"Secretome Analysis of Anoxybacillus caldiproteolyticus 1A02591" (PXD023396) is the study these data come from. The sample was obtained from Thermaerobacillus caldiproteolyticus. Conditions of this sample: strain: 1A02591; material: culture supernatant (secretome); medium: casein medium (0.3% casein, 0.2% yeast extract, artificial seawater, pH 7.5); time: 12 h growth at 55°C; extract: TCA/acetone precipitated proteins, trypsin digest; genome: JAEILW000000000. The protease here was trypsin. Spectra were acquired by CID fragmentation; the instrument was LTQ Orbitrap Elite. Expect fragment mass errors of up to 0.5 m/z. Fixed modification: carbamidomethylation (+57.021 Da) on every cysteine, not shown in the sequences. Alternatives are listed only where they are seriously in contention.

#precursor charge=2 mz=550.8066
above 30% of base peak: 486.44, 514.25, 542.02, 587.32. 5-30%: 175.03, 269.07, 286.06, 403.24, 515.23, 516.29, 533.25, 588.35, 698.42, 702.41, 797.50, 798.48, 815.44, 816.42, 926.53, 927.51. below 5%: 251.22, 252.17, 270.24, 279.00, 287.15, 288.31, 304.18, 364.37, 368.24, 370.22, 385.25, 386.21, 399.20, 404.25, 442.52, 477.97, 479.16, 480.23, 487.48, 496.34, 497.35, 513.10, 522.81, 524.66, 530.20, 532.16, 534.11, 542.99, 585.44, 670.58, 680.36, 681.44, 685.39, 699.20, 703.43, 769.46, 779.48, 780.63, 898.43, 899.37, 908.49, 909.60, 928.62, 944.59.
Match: ERLDAIVER (0.99)
Modifications: none | Share of listed intensity explained: 81% | Order not fixed by the main ion series: none
Fragment assignments:
- 175.03: y1
- 269.07: b2-NH3
- 304.18: y2
- 385.25: y3-H2O
- 403.24: y3
- 404.25: y3 isotope
- 486.44: y8++
- 496.34: b4-H2O
- 514.25: b4
- 515.23: b4 isotope
- 542.02: parent-H2O++
- 585.44: b5
- 587.32: y5
- 588.35: y5 isotope
- 698.42: b6
- 702.41: y6
- 703.43: y6 isotope
- 769.46: a7
- 797.50: b7
- 815.44: y7
- 816.42: y7 isotope
- 908.49: b8-H2O
- 909.60: b8-H2O isotope
- 926.53: b8
- 927.51: b8 isotope